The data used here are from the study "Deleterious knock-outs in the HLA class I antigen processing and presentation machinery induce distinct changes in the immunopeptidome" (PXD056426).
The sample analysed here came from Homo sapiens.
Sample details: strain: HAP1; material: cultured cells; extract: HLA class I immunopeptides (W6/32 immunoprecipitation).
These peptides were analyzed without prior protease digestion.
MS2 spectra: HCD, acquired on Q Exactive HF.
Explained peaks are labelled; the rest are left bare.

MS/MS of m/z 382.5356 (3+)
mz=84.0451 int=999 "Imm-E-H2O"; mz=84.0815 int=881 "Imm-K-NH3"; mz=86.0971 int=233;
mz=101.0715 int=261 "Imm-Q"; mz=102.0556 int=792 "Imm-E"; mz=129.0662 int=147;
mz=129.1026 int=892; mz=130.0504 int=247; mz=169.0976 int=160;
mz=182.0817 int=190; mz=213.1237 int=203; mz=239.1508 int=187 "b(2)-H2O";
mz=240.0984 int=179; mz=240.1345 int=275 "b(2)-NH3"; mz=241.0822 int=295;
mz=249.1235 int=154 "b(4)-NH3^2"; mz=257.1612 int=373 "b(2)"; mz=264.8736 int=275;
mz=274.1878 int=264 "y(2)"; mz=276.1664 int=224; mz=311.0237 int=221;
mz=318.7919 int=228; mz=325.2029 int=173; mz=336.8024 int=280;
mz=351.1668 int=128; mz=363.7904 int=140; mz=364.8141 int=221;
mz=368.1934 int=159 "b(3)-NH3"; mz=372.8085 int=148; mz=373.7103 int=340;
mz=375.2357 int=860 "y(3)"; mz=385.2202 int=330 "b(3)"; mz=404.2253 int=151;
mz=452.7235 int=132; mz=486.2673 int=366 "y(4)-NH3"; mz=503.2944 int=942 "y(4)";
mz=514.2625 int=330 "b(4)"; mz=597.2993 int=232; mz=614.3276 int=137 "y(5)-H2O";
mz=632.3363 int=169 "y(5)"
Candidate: KQQEEQTRV (prob. 99%)
Modified residues: none
Calculated mass: 1144.5836 Da
Mass error: +1.2 ppm
Explained intensity: 58%
Bond coverage: 6 of 8
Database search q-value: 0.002
Species: Homo sapiens
Measured neutral mass: 1144.585 Da
Stretches of unproven order: K1-Q2, R8-V9